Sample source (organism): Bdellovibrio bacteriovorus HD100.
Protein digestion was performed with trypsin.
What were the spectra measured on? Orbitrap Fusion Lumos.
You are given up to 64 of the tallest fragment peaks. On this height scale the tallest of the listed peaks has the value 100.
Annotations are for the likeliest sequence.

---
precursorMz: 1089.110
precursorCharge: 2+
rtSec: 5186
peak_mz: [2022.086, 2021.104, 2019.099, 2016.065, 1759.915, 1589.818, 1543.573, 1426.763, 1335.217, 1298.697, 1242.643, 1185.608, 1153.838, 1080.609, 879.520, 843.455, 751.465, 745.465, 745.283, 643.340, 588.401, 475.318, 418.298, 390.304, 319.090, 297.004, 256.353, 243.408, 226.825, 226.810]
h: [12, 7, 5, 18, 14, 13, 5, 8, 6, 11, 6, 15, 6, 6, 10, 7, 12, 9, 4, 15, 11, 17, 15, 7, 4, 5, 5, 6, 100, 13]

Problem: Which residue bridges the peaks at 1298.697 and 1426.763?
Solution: The step is 128.066; glutamine (Q) has residue mass 128.059 and matches it.

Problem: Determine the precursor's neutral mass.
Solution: 2176.205 Da = 2 × (m/z − 1.00728).

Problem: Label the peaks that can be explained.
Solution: a1 390.304, b1 418.298, b2 475.318, b3 588.401, y5 643.340, b4 751.465, y7 843.455, b5 879.520, y10 1185.608, y11 1298.697, y12 1426.763, y13 1589.818, y15 1759.915

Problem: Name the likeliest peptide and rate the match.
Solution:
1) (tmtpro)-LGIYQINVESLPELER	99%

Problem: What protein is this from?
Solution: Diaminopimelate decarboxylase (lysA, Q6MM66), residues 114 to 129.

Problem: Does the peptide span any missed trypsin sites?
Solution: No site was missed.

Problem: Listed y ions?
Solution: y5, y7, y10, y11, y12, y13 and y15.